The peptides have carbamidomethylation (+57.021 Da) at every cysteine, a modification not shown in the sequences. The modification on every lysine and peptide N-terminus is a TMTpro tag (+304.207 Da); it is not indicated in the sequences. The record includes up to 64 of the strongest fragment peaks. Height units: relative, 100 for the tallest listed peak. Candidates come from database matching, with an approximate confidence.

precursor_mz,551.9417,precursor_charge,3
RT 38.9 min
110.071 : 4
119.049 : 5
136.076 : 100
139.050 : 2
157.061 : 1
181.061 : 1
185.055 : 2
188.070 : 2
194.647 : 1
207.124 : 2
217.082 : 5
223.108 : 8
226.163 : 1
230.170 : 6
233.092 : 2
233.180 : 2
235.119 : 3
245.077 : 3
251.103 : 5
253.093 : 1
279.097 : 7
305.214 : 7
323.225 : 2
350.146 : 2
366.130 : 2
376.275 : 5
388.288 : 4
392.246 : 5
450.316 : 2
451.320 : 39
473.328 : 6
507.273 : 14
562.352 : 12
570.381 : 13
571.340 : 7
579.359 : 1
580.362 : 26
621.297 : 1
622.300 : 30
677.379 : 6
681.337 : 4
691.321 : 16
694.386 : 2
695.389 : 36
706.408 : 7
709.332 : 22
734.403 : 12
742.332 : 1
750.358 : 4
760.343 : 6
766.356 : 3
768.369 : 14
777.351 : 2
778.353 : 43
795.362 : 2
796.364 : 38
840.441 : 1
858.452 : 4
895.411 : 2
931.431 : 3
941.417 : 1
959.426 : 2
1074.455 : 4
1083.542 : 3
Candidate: SDDSSYDEK (secure)
Modified residues: only the fixed ones
Elemental formula: C57[13C]14H110N12[15N]4O28
Precursor error: +0.4 ppm
Explained intensity: 80%
Backbone bonds with an ion: 8 of 8
Protein: Serine--tRNA ligase, cytoplasmic (Sars1, Q6P799)
Taxon: Rattus norvegicus
Measured neutral mass: 1652.803 Da
Order taken from the database: none
Peak annotations:
| m/z | ion |
|---|---|
| 451.32 | y1 |
| 226.16 | y1^2 |
| 580.36 | y2 |
| 695.39 | y3 |
| 858.45 | y4 |
| 392.25 | b1 |
| 507.27 | b2 |
| 622.30 | b3 |
| 709.33 | b4 |
| 796.36 | b5 |
| 959.43 | b6 |
| 1074.46 | b7 |
| 562.35 | y2-H2O |
| 677.38 | y3-H2O |
| 840.44 | y4-H2O |
| 691.32 | b4-H2O |
| 778.35 | b5-H2O |
| 941.42 | b6-H2O |
| 681.34 | a4 |
| 768.37 | a5 |
| 931.43 | a6 |
| 217.08 | DE-CO internal |
| 223.11 | SY-CO internal |
| 233.09 | SY-H2O internal |
| 245.08 | DE internal |
| 251.10 | SY internal |
| 279.10 | YD internal |
| 366.13 | SYD internal |
| 136.08 | imm. Y |
| 305.21 | cleaved tag |

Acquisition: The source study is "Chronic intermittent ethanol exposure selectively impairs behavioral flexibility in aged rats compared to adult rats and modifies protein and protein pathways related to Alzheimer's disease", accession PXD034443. The sample was prepared from Rattus norvegicus. Sample conditions: material: hippocampus; time: young adult (8 weeks old at start); tmt mix: ethanol gavage and water gavage rats; fraction: 8. enzyme=trypsin. Spectra were acquired on Q Exactive HF.